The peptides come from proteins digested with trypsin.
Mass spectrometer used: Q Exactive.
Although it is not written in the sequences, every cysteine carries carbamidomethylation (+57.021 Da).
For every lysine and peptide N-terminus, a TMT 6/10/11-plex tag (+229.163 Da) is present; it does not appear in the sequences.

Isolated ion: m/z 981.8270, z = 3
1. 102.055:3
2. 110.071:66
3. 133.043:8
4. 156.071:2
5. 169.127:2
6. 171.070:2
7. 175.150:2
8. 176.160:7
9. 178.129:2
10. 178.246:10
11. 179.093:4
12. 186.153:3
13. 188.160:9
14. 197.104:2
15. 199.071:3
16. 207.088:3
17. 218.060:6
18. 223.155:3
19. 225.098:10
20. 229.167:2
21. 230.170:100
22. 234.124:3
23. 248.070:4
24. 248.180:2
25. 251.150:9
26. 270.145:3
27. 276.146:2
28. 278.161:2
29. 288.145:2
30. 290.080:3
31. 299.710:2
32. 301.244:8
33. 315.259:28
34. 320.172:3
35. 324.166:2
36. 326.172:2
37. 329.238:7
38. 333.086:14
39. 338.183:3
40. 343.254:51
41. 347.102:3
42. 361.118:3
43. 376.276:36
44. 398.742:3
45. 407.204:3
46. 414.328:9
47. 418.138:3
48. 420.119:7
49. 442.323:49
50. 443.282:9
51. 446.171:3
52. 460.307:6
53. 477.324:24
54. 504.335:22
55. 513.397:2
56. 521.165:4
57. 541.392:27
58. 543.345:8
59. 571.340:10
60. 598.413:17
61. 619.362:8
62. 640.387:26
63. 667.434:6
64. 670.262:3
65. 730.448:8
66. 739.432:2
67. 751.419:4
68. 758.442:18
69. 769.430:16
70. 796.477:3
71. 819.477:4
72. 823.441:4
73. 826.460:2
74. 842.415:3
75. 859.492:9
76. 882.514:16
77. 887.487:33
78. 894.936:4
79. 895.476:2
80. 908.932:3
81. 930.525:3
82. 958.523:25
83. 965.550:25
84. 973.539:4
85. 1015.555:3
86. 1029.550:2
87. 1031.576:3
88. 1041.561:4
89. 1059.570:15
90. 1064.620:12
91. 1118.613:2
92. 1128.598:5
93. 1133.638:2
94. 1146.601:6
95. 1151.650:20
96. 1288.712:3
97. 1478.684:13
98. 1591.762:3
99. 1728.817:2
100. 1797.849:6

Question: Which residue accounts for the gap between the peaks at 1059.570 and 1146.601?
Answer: They sit 87.031 apart, and that matches serine (S) (residue mass 87.032).

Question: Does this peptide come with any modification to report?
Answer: Yes, this peptide has oxidation on M17.

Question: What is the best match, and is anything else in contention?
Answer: IVVGCEATSCGDLHSVM[Oxidation]LEYTK - 99%

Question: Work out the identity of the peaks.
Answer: y1+ 376.276 | y2+ 477.324 | y3+ 640.387 | y4+ 769.430 | y5+ 882.514 | y6+ 1029.550 | b1+ 343.254 | b2+ 442.323 | b3+ 541.392 | b4+ 598.413 | b5+ 758.442 | b6+ 887.487 | b7+ 958.523 | b8+ 1059.570 | b9+ 1146.601 | b12+ 1478.684 | b13+ 1591.762 | b14+ 1728.817 | y4-H2O+ 751.419 | y6-CH4SO+ 965.550 | y7-CH4SO+ 1064.620 | y8-CH4SO+ 1151.650 | y9-CH4SO+ 1288.712 | b8-H2O+ 1041.561 | a1+ 315.259 | a2+ 414.328 | a3+ 513.397 | a5+ 730.448 | a6+ 859.492 | a7+ 930.525 | a8+ 1031.576 | a9+ 1118.613 | int. HS-CO 197.104 | int. HS-H2O 207.088 | int. GC 218.060 | int. LH-CO 223.155 | int. HS 225.098 | int. SC 248.070 | int. LH 251.150 | int. CE 290.080 | int. LHS-H2O 320.172 | int. HSV 324.166 | int. CGD 333.086 | int. LHS 338.183 | int. GCE 347.102 | int. CEA 361.118 | int. GCEA 418.138 | int. SCGD 420.119 | int. VGCE 446.171 | imm E 102.055 | imm H 110.071 | imm C(cam) 133.043 | intact tag 230.170

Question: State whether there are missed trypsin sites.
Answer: None were missed.